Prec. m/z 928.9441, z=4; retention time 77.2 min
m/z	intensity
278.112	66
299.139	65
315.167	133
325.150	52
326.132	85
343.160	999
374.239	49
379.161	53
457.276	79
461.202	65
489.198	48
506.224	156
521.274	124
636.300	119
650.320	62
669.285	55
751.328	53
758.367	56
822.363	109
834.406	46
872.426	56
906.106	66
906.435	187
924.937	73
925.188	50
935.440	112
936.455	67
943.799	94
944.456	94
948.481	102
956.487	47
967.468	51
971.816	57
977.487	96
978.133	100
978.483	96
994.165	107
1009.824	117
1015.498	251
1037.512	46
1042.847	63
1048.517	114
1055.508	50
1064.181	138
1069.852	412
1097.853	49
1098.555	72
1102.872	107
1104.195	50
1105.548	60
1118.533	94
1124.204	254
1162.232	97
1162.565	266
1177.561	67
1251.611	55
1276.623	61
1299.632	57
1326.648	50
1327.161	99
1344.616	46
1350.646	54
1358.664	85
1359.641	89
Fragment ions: 374.239: y4; 521.274: y5; 636.300: y6; 751.328: y7; 822.363: y8; 935.440: y9; 1048.517: y10; 1105.548: y11; 1162.565: y12; 1299.632: y13; 650.320: y13++; 1177.561: y22++; 834.406: y23+++; 872.426: y24+++; 1358.664: y25++; 906.106: y25+++; 943.799: y26+++; 977.487: y27+++; 1015.498: y28+++; 1069.852: y29+++; 1124.204: y30+++; 343.160: b3; 506.224: b4; 669.285: b5; 1359.641: b11; 457.276: y5-CH4SO; 758.367: y8-CH4SO; 1326.648: y25-CH4SO++; 325.150: b3-H2O; 326.132: b3-NH3; 489.198: b4-NH3; 315.167: a3; 278.112: YN internal; 379.161: YNT internal; 906.435: y25+++ isotope; 1327.161: y25-CH4SO++ isotope
First choice: NDLYYNTITNFSEKDRPENVHGGILADDM[Oxidation]GLGK 0.99
Mods: oxidation on M29
Chemical formula: C160H246N44O56S
Error: -0.1 ppm
Share of listed intensity explained: 70%
Bonds covered: 19 of 32
Protein's organism: Homo sapiens
Precursor neutral mass: 3711.747 Da
Stretches of unproven order: N1-L3, S12-V20, G30-K33

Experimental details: The sample is from Homo sapiens. Sample conditions: method: label-free. The peptides result from digestion with trypsin. Fragmentation mode: HCD.